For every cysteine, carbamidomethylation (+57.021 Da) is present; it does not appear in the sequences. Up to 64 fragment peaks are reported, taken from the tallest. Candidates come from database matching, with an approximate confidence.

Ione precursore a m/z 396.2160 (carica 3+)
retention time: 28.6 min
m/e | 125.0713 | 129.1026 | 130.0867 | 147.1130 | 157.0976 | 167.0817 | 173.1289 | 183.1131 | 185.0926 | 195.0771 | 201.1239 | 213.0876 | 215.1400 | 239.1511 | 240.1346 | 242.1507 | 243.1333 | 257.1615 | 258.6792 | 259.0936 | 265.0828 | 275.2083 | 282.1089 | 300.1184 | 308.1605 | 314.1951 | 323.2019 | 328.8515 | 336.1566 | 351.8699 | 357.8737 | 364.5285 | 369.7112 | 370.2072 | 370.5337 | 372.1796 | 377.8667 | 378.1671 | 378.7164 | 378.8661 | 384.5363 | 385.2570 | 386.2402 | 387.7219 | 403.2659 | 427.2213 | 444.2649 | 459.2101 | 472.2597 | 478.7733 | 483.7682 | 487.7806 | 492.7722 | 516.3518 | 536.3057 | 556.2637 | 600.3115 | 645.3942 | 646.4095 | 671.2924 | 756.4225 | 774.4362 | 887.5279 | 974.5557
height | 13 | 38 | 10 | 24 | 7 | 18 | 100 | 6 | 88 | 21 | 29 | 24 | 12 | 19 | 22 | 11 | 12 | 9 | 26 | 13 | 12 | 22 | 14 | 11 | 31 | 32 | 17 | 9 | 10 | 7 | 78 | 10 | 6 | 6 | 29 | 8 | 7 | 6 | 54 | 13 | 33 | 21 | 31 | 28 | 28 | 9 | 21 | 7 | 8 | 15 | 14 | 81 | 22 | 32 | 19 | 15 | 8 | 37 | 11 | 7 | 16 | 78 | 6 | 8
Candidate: DPSLEEIQKK
P(correct): 99%
Elemental formula: C51H87N13O19; Monoisotopic mass: 1185.6241 Da; Error: +1.7 ppm; Share of listed intensity explained: 78%; Bond coverage: 9 of 9; Protein match: Stathmin-4 (STMN4, Q9H169); Protein positions: 88-97; Protein's organism: Homo sapiens; Neutral mass: 1185.626 Da
Identified fragments: y1 147.1130, y2 275.2083, y3 403.2659, y4 516.3518, y4(2+) 258.6792, y5 645.3942, y5(2+) 323.2019, y6 774.4362, y6(2+) 387.7219, y7 887.5279, y7(2+) 444.2649, y8 974.5557, y8(2+) 487.7806, y9(2+) 536.3057, y9(3+) 357.8737, b2 213.0876, b3 300.1184, b6 671.2924, y1-18 129.1026, y1-17 130.0867, y3-18 385.2570, y3-17 386.2402, y5-18(2+) 314.1951, y6-18 756.4225, y6-18(2+) 378.7164, y8-18(2+) 478.7733, b2-18 195.0771, b3-18 282.1089, a2 185.0926, internal SL-28 173.1289, internal SL-18 183.1131, internal SL 201.1239, internal LE-28 215.1400, internal IQ 242.1507, internal LE 243.1333, internal QK 257.1615, internal EE 259.0936, internal LEE 372.1796, internal PSLE 427.2213, internal SLEE 459.2101, internal PSLEE 556.2637

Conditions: Biological source: Homo sapiens. Proteins were subjected to digestion with trypsin. For these spectra the fragmentation method was HCD.